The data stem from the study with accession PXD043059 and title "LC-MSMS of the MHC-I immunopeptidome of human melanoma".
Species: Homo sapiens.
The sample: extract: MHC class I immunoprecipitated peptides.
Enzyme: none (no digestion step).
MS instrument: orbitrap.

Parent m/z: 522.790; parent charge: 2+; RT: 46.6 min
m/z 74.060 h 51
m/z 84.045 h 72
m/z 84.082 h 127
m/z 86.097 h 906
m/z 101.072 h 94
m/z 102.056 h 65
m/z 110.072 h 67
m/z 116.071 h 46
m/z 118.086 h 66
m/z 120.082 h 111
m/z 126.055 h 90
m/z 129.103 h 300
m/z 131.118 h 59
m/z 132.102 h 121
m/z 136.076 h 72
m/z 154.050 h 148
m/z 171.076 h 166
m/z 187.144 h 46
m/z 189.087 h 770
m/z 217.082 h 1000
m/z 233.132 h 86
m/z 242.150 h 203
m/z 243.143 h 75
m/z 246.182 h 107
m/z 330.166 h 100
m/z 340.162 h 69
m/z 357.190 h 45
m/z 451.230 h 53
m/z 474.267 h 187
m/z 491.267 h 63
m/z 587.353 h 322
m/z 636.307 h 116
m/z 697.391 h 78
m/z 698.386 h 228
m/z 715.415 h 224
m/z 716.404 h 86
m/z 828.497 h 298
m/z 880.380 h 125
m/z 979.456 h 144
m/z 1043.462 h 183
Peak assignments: y1+ = 118.086, y2+ = 246.182, y4+ = 474.267, y5+ = 587.353, y6+ = 715.415, y7+ = 828.497, b2+ = 217.082, b3+ = 330.166, y6-NH3+ = 698.386, a2+ = 189.087, int IQ = 242.150, int NNK = 357.190, imm E-H2O = 84.045, imm K-NH3 = 84.082, imm L/I = 86.097, imm Q = 101.072, imm E = 102.056
Best candidate: SEIQLNNKV (99%)
Formula: C44H77N13O16; Theoretical neutral mass: 1043.5611 Da; Intensity explained: 67%; Backbone bonds with an ion: 6 of 8; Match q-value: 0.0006; Protein: Signal transducing adapter molecule 2 (STAM2, O75886); Position in protein: 195-203; Species: Homo sapiens; Precursor neutral mass: 1043.565 Da; Order taken from the database: S1-E2